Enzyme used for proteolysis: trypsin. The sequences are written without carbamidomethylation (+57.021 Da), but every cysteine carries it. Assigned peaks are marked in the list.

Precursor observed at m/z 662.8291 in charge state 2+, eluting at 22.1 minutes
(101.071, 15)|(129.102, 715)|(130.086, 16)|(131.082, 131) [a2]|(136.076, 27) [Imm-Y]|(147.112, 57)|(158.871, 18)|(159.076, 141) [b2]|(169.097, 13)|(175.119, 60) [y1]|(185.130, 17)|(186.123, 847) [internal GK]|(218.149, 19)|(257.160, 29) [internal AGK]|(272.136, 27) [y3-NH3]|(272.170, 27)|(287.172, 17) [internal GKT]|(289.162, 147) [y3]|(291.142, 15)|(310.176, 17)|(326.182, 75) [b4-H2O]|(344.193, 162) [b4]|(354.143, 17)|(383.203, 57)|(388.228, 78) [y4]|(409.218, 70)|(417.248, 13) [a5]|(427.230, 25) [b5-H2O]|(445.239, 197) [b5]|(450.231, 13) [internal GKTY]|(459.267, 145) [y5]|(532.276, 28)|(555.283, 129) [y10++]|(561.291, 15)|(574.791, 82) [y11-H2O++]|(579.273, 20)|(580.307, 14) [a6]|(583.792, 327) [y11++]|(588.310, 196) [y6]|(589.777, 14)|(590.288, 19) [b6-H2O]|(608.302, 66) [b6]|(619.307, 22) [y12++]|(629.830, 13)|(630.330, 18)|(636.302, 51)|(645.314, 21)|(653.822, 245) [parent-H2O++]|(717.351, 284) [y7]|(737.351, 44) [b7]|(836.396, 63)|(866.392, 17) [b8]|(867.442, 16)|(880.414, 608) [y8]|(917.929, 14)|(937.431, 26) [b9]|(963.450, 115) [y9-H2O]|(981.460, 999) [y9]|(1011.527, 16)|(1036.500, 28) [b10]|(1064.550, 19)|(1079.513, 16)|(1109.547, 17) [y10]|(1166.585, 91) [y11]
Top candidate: SAGKTYEEAVGGR 0.99
Modifications: none | Chemical formula: C55H89N17O21 | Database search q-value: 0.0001 | Residues whose order the peaks leave open: none